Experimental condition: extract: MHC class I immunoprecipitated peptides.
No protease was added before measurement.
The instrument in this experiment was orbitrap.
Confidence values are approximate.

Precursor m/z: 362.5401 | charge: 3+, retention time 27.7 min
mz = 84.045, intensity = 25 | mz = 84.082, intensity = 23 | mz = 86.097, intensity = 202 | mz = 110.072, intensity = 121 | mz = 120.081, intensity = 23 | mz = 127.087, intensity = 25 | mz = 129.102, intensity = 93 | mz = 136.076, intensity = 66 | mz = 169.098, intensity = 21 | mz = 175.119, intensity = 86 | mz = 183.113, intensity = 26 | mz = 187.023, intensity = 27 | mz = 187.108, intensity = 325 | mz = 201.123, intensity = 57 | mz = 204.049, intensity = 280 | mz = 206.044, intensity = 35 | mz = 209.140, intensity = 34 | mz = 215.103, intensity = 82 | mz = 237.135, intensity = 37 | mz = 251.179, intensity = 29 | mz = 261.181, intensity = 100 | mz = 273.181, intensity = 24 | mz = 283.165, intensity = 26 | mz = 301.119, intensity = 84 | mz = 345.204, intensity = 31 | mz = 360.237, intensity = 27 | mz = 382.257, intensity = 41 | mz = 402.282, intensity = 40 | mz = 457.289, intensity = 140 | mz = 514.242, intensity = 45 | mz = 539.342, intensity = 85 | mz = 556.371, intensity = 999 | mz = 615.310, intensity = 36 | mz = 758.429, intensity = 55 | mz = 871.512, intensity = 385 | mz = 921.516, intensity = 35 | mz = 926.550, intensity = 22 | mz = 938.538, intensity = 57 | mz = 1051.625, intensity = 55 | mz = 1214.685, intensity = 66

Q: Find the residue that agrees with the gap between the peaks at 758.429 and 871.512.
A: The difference is 113.083, which corresponds to leucine or isoleucine (L/I), residue mass 113.084.

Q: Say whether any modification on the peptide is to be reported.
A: No, nothing to report.

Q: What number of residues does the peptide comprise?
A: Its length is 9 residues.

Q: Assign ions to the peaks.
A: 175.119 -> y(1); 556.371 -> y(4); 758.429 -> y(6); 871.512 -> y(7); 215.103 -> b(2); 539.342 -> y(4)-NH3; 187.108 -> a(2); 183.113 -> internal LS-H2O; 201.123 -> internal LS; 382.257 -> internal PRK; 84.082 -> immonium K-NH3; 86.097 -> immonium L/I

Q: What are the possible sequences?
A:
1. DVLSDPRKR (very likely)

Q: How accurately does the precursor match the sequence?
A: The error is -0.4 ppm, given a calculated m/z of 362.5402.